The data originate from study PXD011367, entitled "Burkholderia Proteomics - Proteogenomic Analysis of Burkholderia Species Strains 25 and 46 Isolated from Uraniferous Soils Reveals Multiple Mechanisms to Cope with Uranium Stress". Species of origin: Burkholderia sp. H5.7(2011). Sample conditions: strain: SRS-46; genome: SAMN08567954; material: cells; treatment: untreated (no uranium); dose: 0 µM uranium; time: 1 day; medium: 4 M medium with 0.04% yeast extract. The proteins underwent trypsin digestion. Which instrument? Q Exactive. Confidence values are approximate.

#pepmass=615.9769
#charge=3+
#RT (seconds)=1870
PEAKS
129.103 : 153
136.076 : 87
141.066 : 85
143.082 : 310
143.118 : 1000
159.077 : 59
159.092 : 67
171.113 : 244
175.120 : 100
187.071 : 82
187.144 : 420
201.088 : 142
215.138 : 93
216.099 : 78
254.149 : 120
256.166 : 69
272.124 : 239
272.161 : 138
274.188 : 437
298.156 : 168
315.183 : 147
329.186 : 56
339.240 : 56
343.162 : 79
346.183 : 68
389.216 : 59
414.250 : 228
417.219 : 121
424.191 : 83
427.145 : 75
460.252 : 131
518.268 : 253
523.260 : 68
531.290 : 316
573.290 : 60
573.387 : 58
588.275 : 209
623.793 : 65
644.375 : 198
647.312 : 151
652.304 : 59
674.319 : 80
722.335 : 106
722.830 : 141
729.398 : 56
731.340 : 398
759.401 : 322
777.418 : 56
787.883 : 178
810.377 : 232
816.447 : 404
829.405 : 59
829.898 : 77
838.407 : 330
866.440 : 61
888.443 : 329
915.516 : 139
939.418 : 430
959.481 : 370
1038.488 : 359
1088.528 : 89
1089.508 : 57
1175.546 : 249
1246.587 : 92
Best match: no peptide assigned
Neutral mass: 1844.909 Da